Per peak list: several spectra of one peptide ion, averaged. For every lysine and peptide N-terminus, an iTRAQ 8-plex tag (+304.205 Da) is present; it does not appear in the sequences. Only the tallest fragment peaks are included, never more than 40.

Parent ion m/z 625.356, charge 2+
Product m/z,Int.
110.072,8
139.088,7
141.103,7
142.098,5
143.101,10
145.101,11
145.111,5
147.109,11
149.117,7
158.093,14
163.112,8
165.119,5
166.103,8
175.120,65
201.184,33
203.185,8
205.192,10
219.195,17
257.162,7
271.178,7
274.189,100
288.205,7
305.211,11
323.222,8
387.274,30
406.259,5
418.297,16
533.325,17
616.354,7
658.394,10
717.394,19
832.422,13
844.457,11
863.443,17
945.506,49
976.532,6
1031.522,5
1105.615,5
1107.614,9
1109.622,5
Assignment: TGEGVDVLR (high, 99%)
Modifications: only the fixed ones; Chemical formula: C46[13C]7H92N15[15N]O18; Explained intensity: 31%; Protein match: tRNA modification GTPase MnmE (mnmE, P25522); Position in protein: 361-369; Taxon: Escherichia coli
Peak identities:
158.093	y1-NH3
175.120	y1
271.178	y2-NH3
288.205	y2
305.211	whole tag
387.274	y3
406.259	b1
616.354	precursor-H2O(2+)
658.394	y6
844.457	y8
863.443	b6

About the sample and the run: The biological material was derived from Escherichia coli. Fragmentation = HCD.